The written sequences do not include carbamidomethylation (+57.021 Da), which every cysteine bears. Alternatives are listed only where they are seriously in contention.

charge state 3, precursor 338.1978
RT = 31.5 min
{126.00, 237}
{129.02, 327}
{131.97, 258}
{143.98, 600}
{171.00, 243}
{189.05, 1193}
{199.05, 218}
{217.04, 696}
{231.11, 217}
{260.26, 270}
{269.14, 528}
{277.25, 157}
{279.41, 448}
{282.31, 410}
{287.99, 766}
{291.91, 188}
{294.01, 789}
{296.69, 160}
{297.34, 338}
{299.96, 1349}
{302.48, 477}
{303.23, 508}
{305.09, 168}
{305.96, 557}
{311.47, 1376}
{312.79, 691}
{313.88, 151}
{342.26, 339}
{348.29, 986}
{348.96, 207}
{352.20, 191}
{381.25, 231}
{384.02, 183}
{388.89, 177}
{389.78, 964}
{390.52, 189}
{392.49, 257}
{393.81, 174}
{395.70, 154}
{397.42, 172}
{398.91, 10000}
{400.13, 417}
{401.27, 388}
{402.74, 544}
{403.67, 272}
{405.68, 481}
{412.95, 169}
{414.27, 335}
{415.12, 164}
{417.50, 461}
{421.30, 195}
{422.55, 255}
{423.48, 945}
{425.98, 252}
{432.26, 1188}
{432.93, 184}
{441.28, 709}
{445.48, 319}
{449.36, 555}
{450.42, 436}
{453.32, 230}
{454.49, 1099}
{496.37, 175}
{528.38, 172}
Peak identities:
- y2 +HL, 269.14
- y6²⁺, 348.29
- y7²⁺ +T, 398.91
- b2 +DT, 217.04
- y7-H2O²⁺, 389.78
- b8-H2O²⁺, 432.26
- a2, 189.05
Best hit: DTTAKVKHL
Certainty: 0.99
Runners-up: nothing close
PTMs: none; Calculated monoisotopic mass: 1011.5713 Da; Error: +0.3 ppm; Share of listed intensity explained: 41%; Cleavages seen: 3 of 8; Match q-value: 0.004; Source protein: Uncharacterized ABC transporter ATP-binding protein C16H5.08c (SPBC16H5.08c, O42943); Taxon: Schizosaccharomyces pombe; Measured neutral mass: 1011.572 Da; Cleavage: one end was not made by the enzyme; Residues whose order the peaks leave open: D1-T2, A4-K7, H8-L9

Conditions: Sample organism: Schizosaccharomyces pombe OY26. Sample conditions: strain: oy26; material: whole cell lysate; extract: in-gel digest with AspN. Enzyme used for proteolysis: Asp-N. MS instrument: LTQ Orbitrap Elite | fragmentation: CID. The fragment scans are low resolution (about ±0.5 m/z).